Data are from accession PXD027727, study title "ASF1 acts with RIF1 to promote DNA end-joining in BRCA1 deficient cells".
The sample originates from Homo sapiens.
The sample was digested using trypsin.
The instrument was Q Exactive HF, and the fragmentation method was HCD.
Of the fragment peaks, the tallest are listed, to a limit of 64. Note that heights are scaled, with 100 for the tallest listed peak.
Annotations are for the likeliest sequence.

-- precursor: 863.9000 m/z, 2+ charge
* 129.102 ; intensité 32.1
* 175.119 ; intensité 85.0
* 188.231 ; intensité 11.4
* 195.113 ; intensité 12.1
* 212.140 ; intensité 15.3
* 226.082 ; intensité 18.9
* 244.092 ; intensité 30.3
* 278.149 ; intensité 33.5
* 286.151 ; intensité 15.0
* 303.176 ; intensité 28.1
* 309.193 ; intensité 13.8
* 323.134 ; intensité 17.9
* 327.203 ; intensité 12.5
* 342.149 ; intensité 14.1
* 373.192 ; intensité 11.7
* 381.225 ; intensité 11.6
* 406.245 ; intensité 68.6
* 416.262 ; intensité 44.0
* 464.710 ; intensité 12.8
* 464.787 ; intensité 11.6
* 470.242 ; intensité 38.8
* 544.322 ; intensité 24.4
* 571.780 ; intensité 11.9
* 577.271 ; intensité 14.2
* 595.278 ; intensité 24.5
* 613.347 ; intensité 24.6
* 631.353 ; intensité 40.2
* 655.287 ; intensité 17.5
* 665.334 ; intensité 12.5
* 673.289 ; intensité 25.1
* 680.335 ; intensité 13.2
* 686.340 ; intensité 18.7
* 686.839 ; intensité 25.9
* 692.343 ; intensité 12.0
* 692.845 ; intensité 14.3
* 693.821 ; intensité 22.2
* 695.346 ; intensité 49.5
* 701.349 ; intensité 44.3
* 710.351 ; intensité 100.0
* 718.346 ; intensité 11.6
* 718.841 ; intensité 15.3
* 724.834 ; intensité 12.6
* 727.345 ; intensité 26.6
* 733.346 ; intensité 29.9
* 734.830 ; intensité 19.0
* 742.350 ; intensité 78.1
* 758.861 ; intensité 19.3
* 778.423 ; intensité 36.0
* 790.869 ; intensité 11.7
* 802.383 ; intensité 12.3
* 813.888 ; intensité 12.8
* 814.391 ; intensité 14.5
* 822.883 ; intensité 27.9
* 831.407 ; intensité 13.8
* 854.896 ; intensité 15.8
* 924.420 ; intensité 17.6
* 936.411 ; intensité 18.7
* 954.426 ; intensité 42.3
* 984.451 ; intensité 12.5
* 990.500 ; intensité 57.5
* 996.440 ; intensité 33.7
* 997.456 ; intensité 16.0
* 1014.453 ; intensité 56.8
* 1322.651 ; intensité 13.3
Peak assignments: 175.12 y1, 303.18 y2, 416.26 y3, 544.32 y4, 631.35 y5, 778.42 y6, 1014.45 y8, 571.78 y9 2+, 693.82 y11 2+, 742.35 y12 2+, 244.09 b2, 286.15 y2-NH3, 613.35 y5-H2O, 996.44 y8-H2O, 1322.65 y11-CH4SO, 710.35 y12-CH4SO 2+, 733.35 y12-H2O 2+, 790.87 y13-NH3 2+, 226.08 b2-H2O, 323.13 b3-H2O, 854.90 precursor-H2O 2+, 342.15 internal PPM[Oxidation], 373.19 internal PM[Oxidation]K, 470.24 internal PPM[Oxidation]K
What it could be:
1) ENPPM[Oxidation]KPDFSQLQR + an aluminium ion in place of three protons (+23.958 Da) (site open), 0.80
2) ENPP[Oxidation]MKPDFSQLQR, carrying an aluminium ion in place of three protons (+23.958 Da) at an undetermined site, 0.10
Protein match: Histone chaperone ASF1B (ASF1B, Q9NVP2)
Residues: 124-137
Protein's organism: Homo sapiens